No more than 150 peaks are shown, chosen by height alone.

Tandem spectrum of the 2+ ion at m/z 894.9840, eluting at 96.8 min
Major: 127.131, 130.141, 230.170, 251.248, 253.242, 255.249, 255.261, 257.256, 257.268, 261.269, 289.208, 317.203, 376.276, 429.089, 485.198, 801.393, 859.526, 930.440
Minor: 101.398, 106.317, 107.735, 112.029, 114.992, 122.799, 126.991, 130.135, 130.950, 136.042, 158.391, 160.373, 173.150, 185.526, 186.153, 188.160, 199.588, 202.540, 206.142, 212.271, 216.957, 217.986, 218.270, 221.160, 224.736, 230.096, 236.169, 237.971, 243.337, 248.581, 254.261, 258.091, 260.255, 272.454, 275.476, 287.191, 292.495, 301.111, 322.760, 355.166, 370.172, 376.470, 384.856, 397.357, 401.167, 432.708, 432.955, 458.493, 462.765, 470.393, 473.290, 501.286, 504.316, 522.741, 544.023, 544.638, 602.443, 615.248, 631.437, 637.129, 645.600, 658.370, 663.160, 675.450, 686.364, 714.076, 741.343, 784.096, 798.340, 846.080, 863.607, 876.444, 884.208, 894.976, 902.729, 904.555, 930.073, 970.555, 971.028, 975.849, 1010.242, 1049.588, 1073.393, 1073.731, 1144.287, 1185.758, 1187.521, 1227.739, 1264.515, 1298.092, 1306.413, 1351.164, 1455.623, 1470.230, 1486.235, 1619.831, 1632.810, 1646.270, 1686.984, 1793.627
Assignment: [TMT6plex]-SPSGQDEPC[Carbamidomethyl]LLK[TMT6plex] (very strong)
Chemical formula: C71[13C]8H131N17[15N]2O25S
Mass error: +2.3 ppm
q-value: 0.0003
Protein's organism: Cyprinodon variegatus
Measured neutral mass: 1787.953 Da
Order taken from the database: P2-S3, G4-Q5, P8-C9
Annotation: reporter ion = 127.13, reporter ion = 130.14, reporter ion = 130.14, whole tag = 230.17, a1 = 289.21, b1 = 317.20, y1 = 376.28, a3 = 473.29, b3 = 501.29, y3 = 602.44, a5 = 658.37, b5 = 686.36, b6 = 801.39, y5 = 859.53, p^2 = 894.98, b7 = 930.44, y6-H2O = 970.56, b9 = 1187.52

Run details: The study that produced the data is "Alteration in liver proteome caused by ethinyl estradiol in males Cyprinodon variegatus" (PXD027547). This one is from Cyprinodon variegatus. The sample: run type: fraction series; material: liver; sex: male; TMT mix: 5 ethinyl estradiol 100 ng/L pools and 5 solvent control (DMSO) pools; time: 7 days exposure. enzyme=trypsin. Instrument of acquisition: LTQ Orbitrap Elite.